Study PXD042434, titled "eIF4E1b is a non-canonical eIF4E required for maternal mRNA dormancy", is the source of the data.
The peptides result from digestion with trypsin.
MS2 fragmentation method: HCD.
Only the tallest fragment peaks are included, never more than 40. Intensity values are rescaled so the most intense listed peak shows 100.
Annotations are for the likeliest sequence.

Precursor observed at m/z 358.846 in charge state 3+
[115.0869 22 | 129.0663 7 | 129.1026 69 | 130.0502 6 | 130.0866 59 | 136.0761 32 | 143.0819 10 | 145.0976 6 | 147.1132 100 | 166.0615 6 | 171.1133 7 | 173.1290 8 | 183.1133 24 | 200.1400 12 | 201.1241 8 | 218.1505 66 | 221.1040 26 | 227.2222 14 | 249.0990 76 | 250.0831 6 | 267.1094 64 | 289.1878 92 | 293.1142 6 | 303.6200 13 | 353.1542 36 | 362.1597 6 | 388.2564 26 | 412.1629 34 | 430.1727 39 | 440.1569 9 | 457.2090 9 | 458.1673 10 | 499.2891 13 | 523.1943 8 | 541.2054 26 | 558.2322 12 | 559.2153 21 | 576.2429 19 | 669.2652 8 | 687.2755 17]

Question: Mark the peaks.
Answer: internal AA-28 115.0869; y1-18 129.1026; y1-17 130.0866; imm. Y 136.0761; internal AA 143.0819; y3^2 145.0976; y1 147.1132; internal VA 171.1133; y2-18 200.1400; y2-17 201.1241; y2 218.1505; b2-18 249.0990; b2 267.1094; y3 289.1878; internal YE 293.1142; y4 388.2564; b3-18 412.1629; b3 430.1727; y5-17 499.2891; b4-18 541.2054; internal HYEQ 558.2322; b4 559.2153; b5-18 669.2652; b5 687.2755

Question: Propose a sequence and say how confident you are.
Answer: EHYEQVAAK, almost certain

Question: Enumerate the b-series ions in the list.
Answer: b2, b3, b4 and b5.

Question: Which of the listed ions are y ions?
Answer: y1, y2, y3 and y4.

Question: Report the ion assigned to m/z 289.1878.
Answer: That peak, m/z 289.1878, is y3: the last 3 residues (AAK), charge 1+.

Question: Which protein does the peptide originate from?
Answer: Keratin 91 (krt91, Q6DHB6), residues 277 to 285.